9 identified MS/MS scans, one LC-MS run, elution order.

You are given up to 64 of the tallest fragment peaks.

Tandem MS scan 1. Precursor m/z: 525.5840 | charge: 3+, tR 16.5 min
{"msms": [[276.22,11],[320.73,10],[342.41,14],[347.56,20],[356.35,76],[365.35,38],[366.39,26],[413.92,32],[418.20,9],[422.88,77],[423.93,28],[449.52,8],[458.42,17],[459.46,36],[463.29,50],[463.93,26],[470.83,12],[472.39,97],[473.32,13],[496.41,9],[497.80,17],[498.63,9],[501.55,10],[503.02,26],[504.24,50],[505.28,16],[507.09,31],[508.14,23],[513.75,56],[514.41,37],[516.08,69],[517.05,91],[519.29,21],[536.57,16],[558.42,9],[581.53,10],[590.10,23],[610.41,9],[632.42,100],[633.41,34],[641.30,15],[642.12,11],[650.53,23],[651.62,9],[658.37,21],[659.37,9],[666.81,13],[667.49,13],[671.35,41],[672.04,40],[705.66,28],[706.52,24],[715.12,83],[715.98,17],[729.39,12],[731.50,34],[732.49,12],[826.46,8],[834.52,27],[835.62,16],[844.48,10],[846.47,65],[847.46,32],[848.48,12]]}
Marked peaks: y2 +EK (276.22), y4 +DL (504.24), y5 +Q (632.42), y6 +V (731.50), y7 +D (846.47), y8(2+) +A (459.46), y9(2+) +S (503.02), b6 (514.41), b8 +GS (658.37), b9 +A (729.39), b9(2+) (365.35), b10 +D (844.48), b10(2+) (422.88), b11(2+) +V (472.39), b12(2+) +Q (536.57), b14(2+) +DL (650.53), b15(2+) +E (715.12), y4 13C (505.28), y5 13C (633.41), b8 13C (659.37), y6 13C (732.49), y7 13C (847.46)
Assignment: GGRGDAGSADVQDLEK (confident, 99%)
Modified residues: none
Molecular formula: C62H103N21O27
Share of listed intensity explained: 46%
Bonds covered: 9 of 15
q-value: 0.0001
Residues whose order the peaks leave open: G1-A6, D13-L14

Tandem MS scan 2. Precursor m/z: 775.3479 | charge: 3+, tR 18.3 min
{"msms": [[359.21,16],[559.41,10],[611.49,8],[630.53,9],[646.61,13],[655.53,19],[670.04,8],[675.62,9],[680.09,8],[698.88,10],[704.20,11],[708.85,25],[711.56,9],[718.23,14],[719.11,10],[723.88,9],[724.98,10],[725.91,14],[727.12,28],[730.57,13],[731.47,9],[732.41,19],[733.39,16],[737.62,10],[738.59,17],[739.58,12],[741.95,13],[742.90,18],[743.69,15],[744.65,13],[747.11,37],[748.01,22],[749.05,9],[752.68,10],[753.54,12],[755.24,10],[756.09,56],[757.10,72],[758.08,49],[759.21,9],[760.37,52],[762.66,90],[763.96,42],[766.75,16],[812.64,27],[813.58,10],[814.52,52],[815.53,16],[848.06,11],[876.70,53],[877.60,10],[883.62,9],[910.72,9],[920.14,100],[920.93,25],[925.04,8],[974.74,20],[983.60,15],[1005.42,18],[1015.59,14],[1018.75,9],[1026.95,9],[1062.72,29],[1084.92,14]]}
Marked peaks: y18(2+) (732.41), y22(2+) (920.14), y25(2+) +DGL (1062.72), y7 or b7 (630.53), y16(2+) or b16(2+) (675.62), y19(2+) or b19(2+) (812.64), y20(2+) or b20(2+) (848.06), y21(2+) or b21(2+) (876.70)
Assignment: SLDGLSGAC[Carbamidomethyl]GGGGSSSSGEAGAGGGRR (fairly confident, 90%)
Modified residues: carbamidomethylation on C9
Molecular formula: C87H146N34O39S
Share of listed intensity explained: 19%
Bonds covered: 3 of 26
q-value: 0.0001
Residues whose order the peaks leave open: S1-L2, D3-L5, S6-C9, G10-R27

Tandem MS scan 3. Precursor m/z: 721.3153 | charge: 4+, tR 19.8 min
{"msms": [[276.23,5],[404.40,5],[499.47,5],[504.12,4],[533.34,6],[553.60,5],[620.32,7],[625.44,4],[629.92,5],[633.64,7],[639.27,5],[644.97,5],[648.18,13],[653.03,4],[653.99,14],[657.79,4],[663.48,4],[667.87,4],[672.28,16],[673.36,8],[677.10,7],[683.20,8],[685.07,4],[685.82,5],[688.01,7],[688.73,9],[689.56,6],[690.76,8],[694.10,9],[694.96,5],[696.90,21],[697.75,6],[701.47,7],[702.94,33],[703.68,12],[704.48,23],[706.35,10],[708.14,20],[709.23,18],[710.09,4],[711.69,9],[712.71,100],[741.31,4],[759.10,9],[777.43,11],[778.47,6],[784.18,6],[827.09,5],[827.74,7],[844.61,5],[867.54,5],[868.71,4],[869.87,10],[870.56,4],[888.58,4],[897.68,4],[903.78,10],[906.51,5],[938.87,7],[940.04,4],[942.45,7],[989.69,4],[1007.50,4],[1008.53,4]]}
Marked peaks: y2 +TR (276.23), y4 +EQ (533.34), y6 +DE (777.43), y7 +E (906.51), y8 +T (1007.50), b13(2+) (759.10), b19(3+) (702.94), b23(3+) (869.87), y6 13C (778.47)
Assignment: KREDDEEEEGSIVNGSTTEDEEQTR (confident, 99%)
Modified residues: none
Molecular formula: C112H180N34O55
Share of listed intensity explained: 15%
Bonds covered: 6 of 24
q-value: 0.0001
Residues whose order the peaks leave open: K1-V13, N14-T17, D20-E21, E22-Q23, T24-R25

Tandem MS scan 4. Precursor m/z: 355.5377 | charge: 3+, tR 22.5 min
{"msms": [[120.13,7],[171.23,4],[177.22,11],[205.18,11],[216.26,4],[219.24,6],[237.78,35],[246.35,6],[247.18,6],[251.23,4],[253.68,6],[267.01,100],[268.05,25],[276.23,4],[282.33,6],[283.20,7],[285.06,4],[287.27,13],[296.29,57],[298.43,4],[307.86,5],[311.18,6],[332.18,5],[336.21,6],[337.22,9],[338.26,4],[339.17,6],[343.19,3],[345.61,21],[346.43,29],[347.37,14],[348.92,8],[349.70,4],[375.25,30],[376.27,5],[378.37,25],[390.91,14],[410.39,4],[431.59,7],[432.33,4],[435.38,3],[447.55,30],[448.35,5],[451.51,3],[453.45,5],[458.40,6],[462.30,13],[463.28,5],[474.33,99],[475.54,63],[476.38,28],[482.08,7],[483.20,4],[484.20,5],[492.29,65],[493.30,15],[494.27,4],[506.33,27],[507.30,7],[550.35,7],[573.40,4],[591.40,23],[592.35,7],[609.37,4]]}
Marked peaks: y3 +EVK (375.25), y4 +V (474.33), y4(2+) (237.78), y5 +V (573.40), b2 +KS (216.26), b4 +EF (492.29), b5 +V (591.40), b5(2+) (296.29), b6(2+) +V (345.61), y5(2+) or b5-H2O(2+) (287.27), imm F (120.13), y3 13C (376.27), b4 13C (493.30), b5 13C (592.35)
Assignment: KSEFVVEVK (confident, 99%)
Modified residues: none
Molecular formula: C49H81N11O15
Share of listed intensity explained: 40%
Bonds covered: 4 of 8
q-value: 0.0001
Residues whose order the peaks leave open: K1-S2, E3-F4, E7-K9

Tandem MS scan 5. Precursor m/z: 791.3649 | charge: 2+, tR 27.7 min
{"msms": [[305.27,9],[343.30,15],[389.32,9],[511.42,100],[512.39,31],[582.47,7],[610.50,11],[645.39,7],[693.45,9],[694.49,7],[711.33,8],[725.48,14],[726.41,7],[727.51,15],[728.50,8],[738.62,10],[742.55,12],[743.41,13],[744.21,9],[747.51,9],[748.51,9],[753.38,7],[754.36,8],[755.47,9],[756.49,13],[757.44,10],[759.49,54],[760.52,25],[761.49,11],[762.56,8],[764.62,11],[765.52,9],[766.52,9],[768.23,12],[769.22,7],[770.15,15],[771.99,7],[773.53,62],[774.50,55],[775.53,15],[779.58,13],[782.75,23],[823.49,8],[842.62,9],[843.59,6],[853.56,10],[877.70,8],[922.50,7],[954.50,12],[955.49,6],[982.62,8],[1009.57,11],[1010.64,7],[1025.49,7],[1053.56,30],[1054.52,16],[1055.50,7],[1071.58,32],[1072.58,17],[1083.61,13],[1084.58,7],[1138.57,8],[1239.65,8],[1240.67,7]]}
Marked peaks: y7 (759.49), y8 +Y (922.50), y9 +S (1009.57), y10 +E (1138.57), b7 (823.49), y6-NH3 (645.39), y7 13C (760.52), y9 13C (1010.64)
Assignment: MQALESYPANENSK (fairly confident, 90%)
Modified residues: none
Molecular formula: C66H104N18O25S
Share of listed intensity explained: 14%
Bonds covered: 4 of 13
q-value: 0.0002
Residues whose order the peaks leave open: M1-L4, P8-K14

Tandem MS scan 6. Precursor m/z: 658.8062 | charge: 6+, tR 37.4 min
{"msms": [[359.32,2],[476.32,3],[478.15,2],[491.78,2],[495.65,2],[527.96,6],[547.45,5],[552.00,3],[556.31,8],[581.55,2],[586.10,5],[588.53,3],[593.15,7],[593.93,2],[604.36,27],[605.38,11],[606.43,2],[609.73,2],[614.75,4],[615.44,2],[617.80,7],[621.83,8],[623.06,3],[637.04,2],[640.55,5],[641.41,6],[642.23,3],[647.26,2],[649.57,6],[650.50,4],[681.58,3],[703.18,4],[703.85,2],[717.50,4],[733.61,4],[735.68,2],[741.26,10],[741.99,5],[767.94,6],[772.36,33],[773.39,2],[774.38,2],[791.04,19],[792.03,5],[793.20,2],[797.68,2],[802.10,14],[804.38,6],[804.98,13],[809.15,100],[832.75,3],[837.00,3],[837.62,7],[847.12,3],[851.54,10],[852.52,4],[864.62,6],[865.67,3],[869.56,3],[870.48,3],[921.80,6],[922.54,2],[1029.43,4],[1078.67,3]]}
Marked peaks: y4 (476.32), y5 +A (547.45), y6 +G (604.36), y7 +L (717.50), y14(2+) (791.04), b19(3+) (741.26), y6 13C (605.38)
Assignment: DRVHHEPQLSDKVHNDAQNFDYDHDAFLGAEEAK (fairly confident, 90%)
Modified residues: none
Molecular formula: C170H247N51O59
Share of listed intensity explained: 18%
Bonds covered: 6 of 33
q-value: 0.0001
Residues whose order the peaks leave open: D1-N19, D21-F27, E31-K34

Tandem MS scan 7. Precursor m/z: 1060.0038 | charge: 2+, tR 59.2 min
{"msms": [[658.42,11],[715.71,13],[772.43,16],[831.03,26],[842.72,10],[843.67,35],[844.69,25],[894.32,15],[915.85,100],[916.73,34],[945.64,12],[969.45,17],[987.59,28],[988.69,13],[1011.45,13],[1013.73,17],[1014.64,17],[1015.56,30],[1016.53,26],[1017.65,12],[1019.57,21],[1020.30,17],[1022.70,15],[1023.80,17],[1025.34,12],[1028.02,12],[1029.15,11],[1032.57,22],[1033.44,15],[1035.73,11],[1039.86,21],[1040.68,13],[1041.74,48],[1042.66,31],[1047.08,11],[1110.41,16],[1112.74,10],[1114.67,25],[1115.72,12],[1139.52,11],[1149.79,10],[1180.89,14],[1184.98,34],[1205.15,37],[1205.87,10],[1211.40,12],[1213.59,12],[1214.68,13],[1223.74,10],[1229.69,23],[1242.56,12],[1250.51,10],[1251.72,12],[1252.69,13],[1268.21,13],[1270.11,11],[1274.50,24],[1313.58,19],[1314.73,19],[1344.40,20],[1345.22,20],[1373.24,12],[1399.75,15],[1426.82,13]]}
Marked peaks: y5 (658.42), y6 +N (772.43), y8 +NE (1015.56), y9 +V (1114.67), y10 +V (1213.59), y12 +GE (1399.75), y9 13C (1115.72)
Assignment: EWTTTTGEVVNENPEWVK (fairly confident, 90%)
Modified residues: none
Molecular formula: C94H139N23O33
Share of listed intensity explained: 10%
Bonds covered: 6 of 17
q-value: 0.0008
Residues whose order the peaks leave open: E1-T6, G7-E8, N11-E12, P14-K18

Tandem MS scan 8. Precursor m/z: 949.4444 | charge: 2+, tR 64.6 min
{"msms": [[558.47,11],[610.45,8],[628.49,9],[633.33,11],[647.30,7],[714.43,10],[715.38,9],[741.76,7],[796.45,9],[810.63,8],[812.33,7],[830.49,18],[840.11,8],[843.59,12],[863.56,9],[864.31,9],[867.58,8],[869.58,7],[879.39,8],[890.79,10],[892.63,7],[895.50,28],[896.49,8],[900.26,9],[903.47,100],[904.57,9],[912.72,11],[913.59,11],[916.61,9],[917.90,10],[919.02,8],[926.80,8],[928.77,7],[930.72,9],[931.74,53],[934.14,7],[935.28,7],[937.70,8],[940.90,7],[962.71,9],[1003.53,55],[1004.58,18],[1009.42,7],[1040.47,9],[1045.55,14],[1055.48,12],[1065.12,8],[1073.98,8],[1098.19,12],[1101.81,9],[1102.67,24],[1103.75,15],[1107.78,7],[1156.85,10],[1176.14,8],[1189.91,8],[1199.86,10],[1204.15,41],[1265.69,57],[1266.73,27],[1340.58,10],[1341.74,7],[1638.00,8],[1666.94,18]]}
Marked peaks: y5 (558.47), y7 +GV (714.43), y8 +E (843.59), y9 +C[Carbamidomethyl] (1003.53), y10 +V (1102.67), y11 +Y (1265.69), y15 (1638.00), b6 (633.33), b7 +Y (796.45), b8 +V (895.50), b9 +C[Carbamidomethyl] (1055.48), b12 +EGV (1340.58), b15 +NLV (1666.94), y15-H2O(2+) (810.63), b8 13C (896.49), y9 13C (1004.58), y10 13C (1103.75), y11 13C (1266.73), b12 13C (1341.74)
Assignment: MEDSGIYVC[Carbamidomethyl]EGVNLVGR (confident, 99%)
Modified residues: carbamidomethylation on C9
Molecular formula: C79H128N22O28S2
Share of listed intensity explained: 38%
Bonds covered: 8 of 16
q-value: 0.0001
Residues whose order the peaks leave open: M1-E2, D3-I6, G11-V12, N13-V15, G16-R17

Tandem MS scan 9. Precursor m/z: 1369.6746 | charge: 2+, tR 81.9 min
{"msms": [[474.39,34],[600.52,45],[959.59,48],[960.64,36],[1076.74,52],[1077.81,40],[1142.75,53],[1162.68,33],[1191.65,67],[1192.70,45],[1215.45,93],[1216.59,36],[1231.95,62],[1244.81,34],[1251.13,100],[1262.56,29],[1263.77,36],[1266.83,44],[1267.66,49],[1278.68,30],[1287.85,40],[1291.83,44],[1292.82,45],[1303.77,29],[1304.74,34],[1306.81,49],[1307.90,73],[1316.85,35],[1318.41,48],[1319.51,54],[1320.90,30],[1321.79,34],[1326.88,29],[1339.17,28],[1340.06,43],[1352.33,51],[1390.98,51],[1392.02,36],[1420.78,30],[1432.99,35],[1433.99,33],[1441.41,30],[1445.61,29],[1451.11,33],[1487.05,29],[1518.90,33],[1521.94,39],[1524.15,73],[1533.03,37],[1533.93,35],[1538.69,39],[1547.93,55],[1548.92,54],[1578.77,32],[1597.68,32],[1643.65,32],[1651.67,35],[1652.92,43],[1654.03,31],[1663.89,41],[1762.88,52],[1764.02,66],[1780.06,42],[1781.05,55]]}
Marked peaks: y4 (474.39), y9 (1076.74), y10 +D (1191.65), y11 +D (1306.81), y15 (1780.06), b5 (600.52), b8 +PFD (959.59), b12 (1432.99), b13 +D (1547.93), b8 13C (960.64), y9 13C (1077.81), y10 13C (1192.70), b12 13C (1433.99), b13 13C (1548.92), y15 13C (1781.05)
Assignment: IKNMIPFDQMTIDDLNEVFPETK (fairly confident, 90%)
Modified residues: none
Molecular formula: C122H192N28O39S2
Share of listed intensity explained: 25%
Bonds covered: 6 of 22
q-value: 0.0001
Residues whose order the peaks leave open: I1-I5, P6-D8, Q9-I12, L15-F19, P20-K23

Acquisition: The sample material stems from Rattus norvegicus. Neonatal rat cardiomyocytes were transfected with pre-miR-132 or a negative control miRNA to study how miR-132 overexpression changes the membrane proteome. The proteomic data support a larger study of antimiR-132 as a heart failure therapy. Experimental condition: material: neonatal rat cardiomyocytes, membrane protein fraction. enzyme=trypsin. Recorded on Orbitrap Fusion Lumos. Fragment m/z values are accurate only to about 0.5.